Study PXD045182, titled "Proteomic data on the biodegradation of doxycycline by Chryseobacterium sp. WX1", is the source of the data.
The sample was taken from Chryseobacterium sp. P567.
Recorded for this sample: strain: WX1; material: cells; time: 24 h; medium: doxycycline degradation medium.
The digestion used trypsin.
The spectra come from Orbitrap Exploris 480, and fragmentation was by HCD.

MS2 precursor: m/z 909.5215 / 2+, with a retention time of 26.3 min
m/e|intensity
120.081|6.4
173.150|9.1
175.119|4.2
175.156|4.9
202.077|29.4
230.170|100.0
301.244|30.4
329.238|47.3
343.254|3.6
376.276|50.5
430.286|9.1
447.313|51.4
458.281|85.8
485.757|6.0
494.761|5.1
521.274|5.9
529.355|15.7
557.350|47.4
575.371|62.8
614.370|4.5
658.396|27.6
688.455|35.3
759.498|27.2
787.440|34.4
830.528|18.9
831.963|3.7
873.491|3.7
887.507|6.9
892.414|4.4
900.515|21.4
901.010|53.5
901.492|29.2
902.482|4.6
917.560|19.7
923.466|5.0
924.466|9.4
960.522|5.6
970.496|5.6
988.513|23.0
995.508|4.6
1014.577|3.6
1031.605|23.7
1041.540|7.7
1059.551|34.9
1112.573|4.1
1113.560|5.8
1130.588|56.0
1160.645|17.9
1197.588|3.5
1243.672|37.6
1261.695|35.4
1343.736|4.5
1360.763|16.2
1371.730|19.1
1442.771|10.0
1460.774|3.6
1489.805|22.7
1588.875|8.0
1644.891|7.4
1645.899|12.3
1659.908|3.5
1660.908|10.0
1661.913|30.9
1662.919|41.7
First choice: no reliable match
Measured neutral mass: 1817.028 Da